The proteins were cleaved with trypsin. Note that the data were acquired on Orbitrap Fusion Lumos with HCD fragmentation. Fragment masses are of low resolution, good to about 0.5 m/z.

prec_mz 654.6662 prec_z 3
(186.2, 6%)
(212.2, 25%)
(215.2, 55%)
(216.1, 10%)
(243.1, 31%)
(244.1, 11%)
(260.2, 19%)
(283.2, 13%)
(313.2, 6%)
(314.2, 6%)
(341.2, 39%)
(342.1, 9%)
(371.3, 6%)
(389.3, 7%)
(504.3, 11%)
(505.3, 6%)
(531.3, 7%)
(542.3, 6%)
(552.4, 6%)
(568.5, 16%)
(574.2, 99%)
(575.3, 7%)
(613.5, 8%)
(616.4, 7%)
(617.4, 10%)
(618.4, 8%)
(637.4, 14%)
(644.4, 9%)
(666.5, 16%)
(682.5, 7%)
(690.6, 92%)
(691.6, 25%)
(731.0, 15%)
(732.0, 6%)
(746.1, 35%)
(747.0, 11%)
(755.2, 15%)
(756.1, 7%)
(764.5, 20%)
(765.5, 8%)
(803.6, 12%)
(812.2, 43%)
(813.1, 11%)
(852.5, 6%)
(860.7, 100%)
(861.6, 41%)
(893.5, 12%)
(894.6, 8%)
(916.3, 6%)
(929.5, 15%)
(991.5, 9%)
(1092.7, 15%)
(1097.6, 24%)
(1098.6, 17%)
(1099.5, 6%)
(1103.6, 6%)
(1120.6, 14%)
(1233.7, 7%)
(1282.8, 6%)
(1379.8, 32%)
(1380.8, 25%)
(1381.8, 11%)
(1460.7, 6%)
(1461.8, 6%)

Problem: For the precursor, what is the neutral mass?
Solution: Computed: 1960.977 Da. Method: (m/z − 1.00728) × 3.

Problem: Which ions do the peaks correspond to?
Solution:
860.7  y15++
574.2  y15+++
690.6  y12++
215.2  a2
812.2  y14++
746.1  y13-H2O++
1379.8  y12
243.1  b2
1380.8  y12 13C
1097.6  y9
764.5  y6
260.2  y2
1098.6  y9 13C
755.2  y13++
893.5  y7
504.3  y4
617.4  y5
765.5  y6 13C
613.5  y10++
894.6  y7 13C
389.3  y3
371.3  y3-H2O
1282.8  y11

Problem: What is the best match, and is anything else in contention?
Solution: LEPNEPGKGFEFLDEIK
Est. probability: 99%

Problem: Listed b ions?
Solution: b2.